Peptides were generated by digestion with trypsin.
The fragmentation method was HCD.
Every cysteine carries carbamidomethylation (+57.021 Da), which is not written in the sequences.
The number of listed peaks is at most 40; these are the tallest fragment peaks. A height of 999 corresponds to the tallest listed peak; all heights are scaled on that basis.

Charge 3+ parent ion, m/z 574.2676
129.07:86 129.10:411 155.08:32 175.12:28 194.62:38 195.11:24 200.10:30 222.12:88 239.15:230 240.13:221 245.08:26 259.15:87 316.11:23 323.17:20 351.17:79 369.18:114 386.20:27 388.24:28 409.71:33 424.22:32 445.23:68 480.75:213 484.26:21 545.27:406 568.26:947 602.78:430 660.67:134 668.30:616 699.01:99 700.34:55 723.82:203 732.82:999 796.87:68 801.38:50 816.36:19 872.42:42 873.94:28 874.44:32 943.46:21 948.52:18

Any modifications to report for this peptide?
No reportable modification.

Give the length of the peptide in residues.
15 residues.

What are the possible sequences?
QKEMDEAATAEERGR
Est. probability: 0.99
Alternative assignments: n/a

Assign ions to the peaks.
175.12 = y1 | 194.62 = y3^2+ | 239.15 = b2-H2O | 240.13 = b2-NH3 | 245.08 = int. DE | 259.15 = y4^2+ | 316.11 = int. DEA | 369.18 = b3-NH3 | 386.20 = b3 | 388.24 = y3 | 409.71 = y7^2+ | 445.23 = y8^2+ | 480.75 = y9^2+ | 545.27 = y10^2+ | 568.26 = precursor-H2O^3+ | 602.78 = y11^2+ | 668.30 = y12^2+ | 700.34 = y6-NH3 | 723.82 = y13-H2O^2+ | 732.82 = y13^2+ | 796.87 = y14^2+ | 801.38 = y7-NH3 | 872.42 = y8-NH3 | 943.46 = y9-NH3

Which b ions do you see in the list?
b3.

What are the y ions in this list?
y1, y3, y4, y7, y8, y9, y10, y11, y12, y13 and y14.

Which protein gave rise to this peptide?
Eukaryotic translation initiation factor 4 gamma 1 (EIF4G1, Q04637), residues 865 to 879.